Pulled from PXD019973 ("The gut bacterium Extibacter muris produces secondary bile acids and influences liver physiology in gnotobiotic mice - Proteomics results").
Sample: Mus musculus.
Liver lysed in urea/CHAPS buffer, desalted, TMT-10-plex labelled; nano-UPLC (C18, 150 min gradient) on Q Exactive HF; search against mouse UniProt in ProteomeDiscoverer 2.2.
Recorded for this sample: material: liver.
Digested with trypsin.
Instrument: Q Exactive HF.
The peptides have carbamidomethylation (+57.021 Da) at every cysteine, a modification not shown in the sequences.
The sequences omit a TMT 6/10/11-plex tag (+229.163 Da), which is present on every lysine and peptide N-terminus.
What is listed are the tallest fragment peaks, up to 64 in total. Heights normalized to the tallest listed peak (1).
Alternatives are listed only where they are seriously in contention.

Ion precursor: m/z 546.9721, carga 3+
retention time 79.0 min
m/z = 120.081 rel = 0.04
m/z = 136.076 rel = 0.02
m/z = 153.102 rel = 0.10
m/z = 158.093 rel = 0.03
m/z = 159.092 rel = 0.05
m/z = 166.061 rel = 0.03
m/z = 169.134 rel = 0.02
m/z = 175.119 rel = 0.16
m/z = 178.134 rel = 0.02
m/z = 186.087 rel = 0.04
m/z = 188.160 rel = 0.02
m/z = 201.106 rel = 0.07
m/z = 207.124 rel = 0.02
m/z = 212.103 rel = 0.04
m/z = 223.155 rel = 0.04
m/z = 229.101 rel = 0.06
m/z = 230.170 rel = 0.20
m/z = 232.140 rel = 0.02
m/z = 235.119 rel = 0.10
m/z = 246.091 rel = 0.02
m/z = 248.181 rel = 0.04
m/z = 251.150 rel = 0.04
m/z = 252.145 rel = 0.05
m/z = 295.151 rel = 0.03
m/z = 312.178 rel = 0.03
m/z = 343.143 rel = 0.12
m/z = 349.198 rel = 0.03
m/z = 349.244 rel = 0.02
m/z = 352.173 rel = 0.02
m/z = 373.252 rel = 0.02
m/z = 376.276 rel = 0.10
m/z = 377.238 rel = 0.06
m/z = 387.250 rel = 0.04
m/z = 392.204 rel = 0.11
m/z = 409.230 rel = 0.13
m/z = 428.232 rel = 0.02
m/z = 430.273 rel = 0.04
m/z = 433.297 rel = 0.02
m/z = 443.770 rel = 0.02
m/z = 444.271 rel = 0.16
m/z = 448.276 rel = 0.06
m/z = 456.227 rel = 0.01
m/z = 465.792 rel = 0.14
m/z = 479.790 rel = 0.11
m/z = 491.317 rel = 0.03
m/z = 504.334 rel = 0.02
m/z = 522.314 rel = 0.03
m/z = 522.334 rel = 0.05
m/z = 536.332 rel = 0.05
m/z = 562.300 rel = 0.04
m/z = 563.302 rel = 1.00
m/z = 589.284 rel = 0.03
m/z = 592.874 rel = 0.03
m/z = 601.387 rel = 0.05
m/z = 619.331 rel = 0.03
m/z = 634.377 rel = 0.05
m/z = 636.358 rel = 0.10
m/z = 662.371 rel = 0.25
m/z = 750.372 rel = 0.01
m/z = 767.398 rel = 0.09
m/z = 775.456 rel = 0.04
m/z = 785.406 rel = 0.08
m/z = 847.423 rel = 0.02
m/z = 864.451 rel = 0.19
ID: FADVIPMNLPHR
Confidence in the match: 99%
Modifications: only the fixed ones | Formula: C72[13C]4H120N19[15N]O18S | Calculated monoisotopic mass: 1637.8915 Da | Bond coverage: 11 of 11 | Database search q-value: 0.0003 | Protein: Cytochrome P450 2F2 (Cyp2f2, P33267) | Protein's organism: Mus musculus | Neutral mass: 1637.894 Da
Assigned peaks:
| m/z | ion |
|---|---|
| 175.119 | y1 |
| 312.178 | y2 |
| 409.230 | y3 |
| 522.314 | y4 |
| 636.358 | y5 |
| 767.398 | y6 |
| 864.451 | y7 |
| 377.238 | b1 |
| 448.276 | b2 |
| 563.302 | b3 |
| 662.371 | b4 |
| 775.456 | b5 |
| 158.093 | y1-NH3 |
| 295.151 | y2-NH3 |
| 392.204 | y3-NH3 |
| 619.331 | y5-NH3 |
| 750.372 | y6-NH3 |
| 847.423 | y7-NH3 |
| 349.244 | a1 |
| 634.377 | a4 |
| 201.106 | internal PM-CO |
| 207.124 | internal PH-CO |
| 229.101 | internal PM |
| 235.119 | internal PH |
| 246.091 | internal MN |
| 343.143 | internal PMN |
| 456.227 | internal IPMN |
| 120.081 | immonium F |
| 230.170 | cleaved tag |